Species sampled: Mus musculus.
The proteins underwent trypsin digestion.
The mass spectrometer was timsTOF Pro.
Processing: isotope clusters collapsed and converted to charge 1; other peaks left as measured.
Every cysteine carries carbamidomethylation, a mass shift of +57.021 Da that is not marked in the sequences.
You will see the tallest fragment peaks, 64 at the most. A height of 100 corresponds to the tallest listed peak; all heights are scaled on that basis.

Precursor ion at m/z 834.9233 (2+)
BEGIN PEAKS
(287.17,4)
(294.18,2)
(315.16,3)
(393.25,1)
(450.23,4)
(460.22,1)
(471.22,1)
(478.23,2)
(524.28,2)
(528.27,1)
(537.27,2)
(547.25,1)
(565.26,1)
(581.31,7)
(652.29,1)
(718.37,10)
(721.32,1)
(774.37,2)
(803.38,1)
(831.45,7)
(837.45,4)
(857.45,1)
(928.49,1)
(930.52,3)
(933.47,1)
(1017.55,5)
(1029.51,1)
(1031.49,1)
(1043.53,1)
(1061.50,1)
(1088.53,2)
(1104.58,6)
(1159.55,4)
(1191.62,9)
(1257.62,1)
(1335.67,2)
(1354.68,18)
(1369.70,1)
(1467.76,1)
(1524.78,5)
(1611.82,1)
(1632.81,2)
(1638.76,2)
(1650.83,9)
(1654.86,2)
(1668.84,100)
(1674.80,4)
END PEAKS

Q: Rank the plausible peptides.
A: GSGIYSSSVLHGMVFK - secure, 99%

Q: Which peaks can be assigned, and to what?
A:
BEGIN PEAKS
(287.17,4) [a4]
(294.18,2) [y2]
(315.16,3) [b4]
(393.25,1) [y3]
(450.23,4) [a5]
(460.22,1) [b5-H2O]
(471.22,1) [?]
(478.23,2) [b5]
(524.28,2) [?]
(528.27,1) [?]
(537.27,2) [a6]
(547.25,1) [b6-H2O]
(565.26,1) [b6]
(581.31,7) [y5]
(652.29,1) [b7]
(718.37,10) [y6]
(721.32,1) [b8-H2O]
(774.37,2) [?]
(803.38,1) [?]
(831.45,7) [y7]
(837.45,4) [?]
(857.45,1) [?]
(928.49,1) [?]
(930.52,3) [y8]
(933.47,1) [b10-H2O]
(1017.55,5) [y9]
(1029.51,1) [?]
(1031.49,1) [?]
(1043.53,1) [?]
(1061.50,1) [?]
(1088.53,2) [b11]
(1104.58,6) [y10]
(1159.55,4) [?]
(1191.62,9) [y11]
(1257.62,1) [?]
(1335.67,2) [?]
(1354.68,18) [y12]
(1369.70,1) [?]
(1467.76,1) [y13]
(1524.78,5) [y14]
(1611.82,1) [y15]
(1632.81,2) [?]
(1638.76,2) [?]
(1650.83,9) [?]
(1654.86,2) [?]
(1668.84,100) [precursor]
(1674.80,4) [?]
END PEAKS

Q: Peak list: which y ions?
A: y2, y3, y5, y6, y7, y8, y9, y10, y11, y12, y13, y14 and y15.

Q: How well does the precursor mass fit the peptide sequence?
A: From the calculated m/z, 834.9243, an error of -1.2 ppm follows.

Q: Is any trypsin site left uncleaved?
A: Missed cleavages: none.